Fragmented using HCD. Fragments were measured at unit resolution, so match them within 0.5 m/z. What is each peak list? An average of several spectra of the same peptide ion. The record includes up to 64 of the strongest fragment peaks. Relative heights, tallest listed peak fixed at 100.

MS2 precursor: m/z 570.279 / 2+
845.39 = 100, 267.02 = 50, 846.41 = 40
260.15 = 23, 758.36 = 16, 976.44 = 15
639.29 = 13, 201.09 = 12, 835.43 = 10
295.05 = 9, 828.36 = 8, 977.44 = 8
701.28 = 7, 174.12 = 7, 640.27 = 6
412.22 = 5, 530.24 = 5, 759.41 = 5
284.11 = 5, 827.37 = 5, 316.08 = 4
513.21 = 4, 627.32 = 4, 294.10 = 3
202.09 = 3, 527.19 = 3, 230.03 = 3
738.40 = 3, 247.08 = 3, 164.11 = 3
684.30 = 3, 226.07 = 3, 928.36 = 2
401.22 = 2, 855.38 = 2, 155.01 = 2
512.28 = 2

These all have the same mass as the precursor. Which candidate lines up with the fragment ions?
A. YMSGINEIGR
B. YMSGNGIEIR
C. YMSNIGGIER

B, i.e. YMSGNGIEIR. Matched b and y ions: 5 for A, 7 for B and 4 for C.

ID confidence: very high, 99%
Fragment assignments: {"530.24": "y4", "294.10": "y5(2+)", "701.28": "y6", "758.36": "y7", "845.39": "y8", "976.44": "y9", "295.05": "b2", "512.28": "y4-18", "513.21": "y4-17", "684.30": "y6-17", "827.37": "y8-18", "828.36": "y8-17", "267.02": "a2", "759.41": "y7 M+1", "846.41": "y8 M+1", "977.44": "y9 M+1"}